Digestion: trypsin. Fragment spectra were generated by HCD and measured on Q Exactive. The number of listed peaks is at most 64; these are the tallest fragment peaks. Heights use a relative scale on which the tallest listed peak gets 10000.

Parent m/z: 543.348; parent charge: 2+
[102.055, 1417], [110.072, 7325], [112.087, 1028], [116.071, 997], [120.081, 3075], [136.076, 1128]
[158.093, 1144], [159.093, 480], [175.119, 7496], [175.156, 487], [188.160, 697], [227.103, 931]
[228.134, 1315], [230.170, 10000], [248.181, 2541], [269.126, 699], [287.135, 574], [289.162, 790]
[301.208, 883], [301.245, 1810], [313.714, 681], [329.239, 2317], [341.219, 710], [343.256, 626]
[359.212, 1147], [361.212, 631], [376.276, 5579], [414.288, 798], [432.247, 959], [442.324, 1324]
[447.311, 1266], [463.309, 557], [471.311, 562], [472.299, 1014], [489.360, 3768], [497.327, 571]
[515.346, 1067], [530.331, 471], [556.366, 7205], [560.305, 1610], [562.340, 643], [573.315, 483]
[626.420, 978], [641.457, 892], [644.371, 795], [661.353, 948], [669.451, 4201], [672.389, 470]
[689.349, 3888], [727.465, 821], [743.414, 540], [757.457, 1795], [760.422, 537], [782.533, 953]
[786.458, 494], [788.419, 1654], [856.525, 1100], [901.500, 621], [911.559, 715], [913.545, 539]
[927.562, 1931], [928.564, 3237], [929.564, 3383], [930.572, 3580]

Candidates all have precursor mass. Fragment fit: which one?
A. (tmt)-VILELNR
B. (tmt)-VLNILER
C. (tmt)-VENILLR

Candidate B. Match counts for b and y ions: 7 for A, 9 for B and 4 for C.

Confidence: 0.98
Ions assigned:
ion	m/z
whole tag	230.170
y1	175.119
b3	556.366
b4	669.451
b1	329.239
a1	301.245
y6	757.457
imm E	102.055
b2	442.324
y1-NH3	158.093
imm R-NH3	112.087
b5	782.533
a4	641.457
y5	644.371
internal LNI	341.219
y2-NH3	287.135
y4	530.331
Probably mixed in: (tmt)-MAQEVLTHLK(tmt) (3+), giving y1 376.276, b2 432.247, y2 489.360, b3 560.305, y3 626.420, b4 689.349, y4 727.465, b5 788.419, b6 901.500